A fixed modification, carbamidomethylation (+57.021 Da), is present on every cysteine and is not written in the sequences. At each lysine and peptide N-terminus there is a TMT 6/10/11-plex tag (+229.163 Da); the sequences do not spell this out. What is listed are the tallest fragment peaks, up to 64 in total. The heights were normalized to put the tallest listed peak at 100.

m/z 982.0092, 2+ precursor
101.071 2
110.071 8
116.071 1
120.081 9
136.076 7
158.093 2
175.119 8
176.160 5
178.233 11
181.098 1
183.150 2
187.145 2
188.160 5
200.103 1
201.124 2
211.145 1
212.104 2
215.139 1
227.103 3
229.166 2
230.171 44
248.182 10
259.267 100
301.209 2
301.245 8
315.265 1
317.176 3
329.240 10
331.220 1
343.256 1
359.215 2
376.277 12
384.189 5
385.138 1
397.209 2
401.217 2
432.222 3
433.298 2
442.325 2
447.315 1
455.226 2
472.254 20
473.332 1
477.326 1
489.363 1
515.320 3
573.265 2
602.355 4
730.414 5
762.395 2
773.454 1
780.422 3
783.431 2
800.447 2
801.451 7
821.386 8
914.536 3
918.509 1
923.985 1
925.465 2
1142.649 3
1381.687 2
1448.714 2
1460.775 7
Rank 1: VWSQAIIDFSDAPER - 99%
Cleavages seen: 10 of 14
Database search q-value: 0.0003
Protein: Cytochrome P450 (cypA, O08469)
Organism: Bacillus subtilis
Order taken from the database: I7-D8, F9-D11, P13-E14
Explained peaks:
* 175.119 = y1
* 401.217 = y3
* 472.254 = y4
* 821.386 = y7
* 1448.714 = y13
* 329.240 = b1
* 515.320 = b2
* 602.355 = b3
* 730.414 = b4
* 801.451 = b5
* 914.536 = b6
* 1142.649 = b8
* 158.093 = y1-NH3
* 384.189 = y3-NH3
* 455.226 = y4-NH3
* 301.245 = a1
* 773.454 = a5
* 101.071 = immonium Q
* 120.081 = immonium F
* 230.171 = tag ion

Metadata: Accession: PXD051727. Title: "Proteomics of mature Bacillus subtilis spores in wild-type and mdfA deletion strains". organism=Bacillus subtilis PY79. Conditions of this sample: strain: PY79; material: mature spores; extract: high pH reversed-phase peptide fraction; fraction: 4. The protease here was trypsin. Recorded on Orbitrap Fusion.